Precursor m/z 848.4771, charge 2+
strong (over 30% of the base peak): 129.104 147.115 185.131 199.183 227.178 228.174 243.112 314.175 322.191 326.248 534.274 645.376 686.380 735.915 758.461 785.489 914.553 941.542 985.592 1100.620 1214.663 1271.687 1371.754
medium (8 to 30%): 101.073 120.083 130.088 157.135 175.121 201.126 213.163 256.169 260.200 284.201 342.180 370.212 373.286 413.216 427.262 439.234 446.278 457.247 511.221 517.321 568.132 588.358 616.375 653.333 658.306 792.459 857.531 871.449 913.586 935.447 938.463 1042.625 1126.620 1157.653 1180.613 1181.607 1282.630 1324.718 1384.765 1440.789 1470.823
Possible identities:
1) [Carbamidomethyl]-VVNSLGQPIDGLGEIK (confidence 70%)
Peak annotations: 147.115 y1, 260.200 y2, 616.375 y6, 941.542 y9, 1126.620 y11, 1440.789 y14, 256.169 b2, 370.212 b3, 457.247 b4, 130.088 y1-NH3, 439.234 b4-H2O, 129.104 a1, 228.174 a2, 101.073 imm. Q

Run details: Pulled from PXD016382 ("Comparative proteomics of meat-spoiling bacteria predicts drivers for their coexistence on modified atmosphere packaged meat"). Recorded for this sample: material: bacterial cells; medium: meat simulation medium; time: exponential growth phase. Proteolysis: trypsin. Setup: Q Exactive HF-X, HCD.